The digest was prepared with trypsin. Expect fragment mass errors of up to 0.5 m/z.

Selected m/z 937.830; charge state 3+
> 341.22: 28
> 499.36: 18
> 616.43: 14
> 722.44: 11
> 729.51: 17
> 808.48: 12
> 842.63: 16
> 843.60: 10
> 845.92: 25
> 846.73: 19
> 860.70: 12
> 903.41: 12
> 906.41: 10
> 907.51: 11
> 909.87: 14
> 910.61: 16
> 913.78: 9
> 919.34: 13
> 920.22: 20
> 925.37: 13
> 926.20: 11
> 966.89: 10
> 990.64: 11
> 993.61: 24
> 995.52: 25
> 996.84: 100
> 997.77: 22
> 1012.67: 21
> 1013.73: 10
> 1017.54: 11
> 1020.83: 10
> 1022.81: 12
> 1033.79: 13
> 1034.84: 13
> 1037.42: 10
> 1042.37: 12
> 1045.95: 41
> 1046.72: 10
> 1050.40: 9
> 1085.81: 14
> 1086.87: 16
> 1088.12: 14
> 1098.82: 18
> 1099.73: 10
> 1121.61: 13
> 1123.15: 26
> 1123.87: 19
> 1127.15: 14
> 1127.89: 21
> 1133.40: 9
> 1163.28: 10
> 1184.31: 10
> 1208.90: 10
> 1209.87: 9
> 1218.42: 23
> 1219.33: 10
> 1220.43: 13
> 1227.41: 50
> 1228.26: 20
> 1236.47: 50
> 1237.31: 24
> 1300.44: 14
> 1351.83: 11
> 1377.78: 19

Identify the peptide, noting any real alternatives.
VLC(cam)DAYGTLKPNQPEIAVLLSTSPPK
Conf.: high

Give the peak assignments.
ion	m/z
y3	341.22
y6	616.43
b6	722.44
y7	729.51
y8	842.63
y8 iso1	843.60
y16 2+	845.92
y18 2+	966.89
b9	993.61
y10	1012.67
y10 iso1	1013.73
y19 2+	1017.54
b19 2+	1042.37
y20 2+	1045.95
b20 2+	1098.82
b10	1121.61
y21 2+	1127.15
b21-H2O 2+	1133.40
y23 2+	1220.43
b23-H2O 2+	1227.41
b23 2+	1236.47
y24 2+	1300.44
y13	1351.83

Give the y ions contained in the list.
y3, y6, y7, y8, y10, y13, y16, y18, y19, y20, y21, y23 and y24.